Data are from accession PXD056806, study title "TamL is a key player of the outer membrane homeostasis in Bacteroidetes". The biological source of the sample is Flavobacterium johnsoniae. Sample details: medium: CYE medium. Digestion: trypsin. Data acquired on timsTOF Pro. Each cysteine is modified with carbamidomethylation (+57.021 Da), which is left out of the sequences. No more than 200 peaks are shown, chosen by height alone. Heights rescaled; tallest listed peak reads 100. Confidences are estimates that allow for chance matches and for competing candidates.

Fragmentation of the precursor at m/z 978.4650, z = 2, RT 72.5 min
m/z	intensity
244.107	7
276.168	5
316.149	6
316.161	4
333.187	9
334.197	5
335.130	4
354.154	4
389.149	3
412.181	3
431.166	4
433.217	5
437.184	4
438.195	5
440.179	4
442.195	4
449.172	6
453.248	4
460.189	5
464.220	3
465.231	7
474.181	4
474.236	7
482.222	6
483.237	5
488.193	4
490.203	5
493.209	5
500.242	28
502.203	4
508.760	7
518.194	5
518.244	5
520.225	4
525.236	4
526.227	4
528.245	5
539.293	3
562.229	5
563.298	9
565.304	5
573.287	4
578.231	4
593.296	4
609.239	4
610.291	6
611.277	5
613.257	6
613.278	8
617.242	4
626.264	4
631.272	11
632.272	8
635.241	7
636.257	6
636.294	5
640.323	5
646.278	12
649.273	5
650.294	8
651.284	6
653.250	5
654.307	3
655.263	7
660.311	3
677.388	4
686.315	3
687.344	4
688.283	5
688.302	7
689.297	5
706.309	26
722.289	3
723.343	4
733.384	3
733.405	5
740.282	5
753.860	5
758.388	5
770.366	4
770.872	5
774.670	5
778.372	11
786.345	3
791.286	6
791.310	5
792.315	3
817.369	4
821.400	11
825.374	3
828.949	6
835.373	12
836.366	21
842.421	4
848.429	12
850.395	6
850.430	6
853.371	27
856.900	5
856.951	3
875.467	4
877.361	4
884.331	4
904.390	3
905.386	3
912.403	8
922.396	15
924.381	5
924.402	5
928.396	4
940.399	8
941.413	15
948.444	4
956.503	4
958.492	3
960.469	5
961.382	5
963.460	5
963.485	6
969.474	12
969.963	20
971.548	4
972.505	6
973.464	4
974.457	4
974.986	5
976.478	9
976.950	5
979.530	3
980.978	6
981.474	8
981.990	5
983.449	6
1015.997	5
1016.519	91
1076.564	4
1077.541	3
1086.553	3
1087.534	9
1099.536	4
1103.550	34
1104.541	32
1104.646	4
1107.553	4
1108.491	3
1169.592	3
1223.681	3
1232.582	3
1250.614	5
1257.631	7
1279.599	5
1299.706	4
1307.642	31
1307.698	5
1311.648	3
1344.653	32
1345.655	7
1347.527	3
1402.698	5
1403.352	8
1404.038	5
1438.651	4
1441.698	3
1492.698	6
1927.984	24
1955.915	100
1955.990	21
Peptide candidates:
1) SIDTTMGFSPAN[Deamidated]GLVMGTR (almost certain, 98%)
Mods: deamidation on N12; Elemental formula: C82H134N22O29S2; Monoisotopic mass: 1954.9128 Da; Bonds covered: 13 of 18; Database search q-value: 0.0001; Measured neutral mass: 1954.915 Da
Fragment ions: precursor (1955.915); y10 (1016.519); y11 (1103.550); y13 (1307.642); b5-18 (500.242); b8 (853.371); b7 (706.309); precursor-17(2+) (969.963); b9-18 (922.396); y8 (848.429); b8-18 (835.373); b6-18 (631.272); y5 (563.298); y3 (333.187); b9 (940.399); b6-18 M+1 (632.272); y10(2+) (508.760); b7-18 (688.302); b3 (316.149); int(DTTM) (449.172); b15 (1492.698); y7 (733.405); y12 (1250.614); y15(2+) M+1 (770.872); y2 (276.168); b5 (518.244); y15(2+) (770.366); int(TMGF) (437.184); y3-17 (316.161); y4 (464.220); a8 (825.374); b11 (1108.491)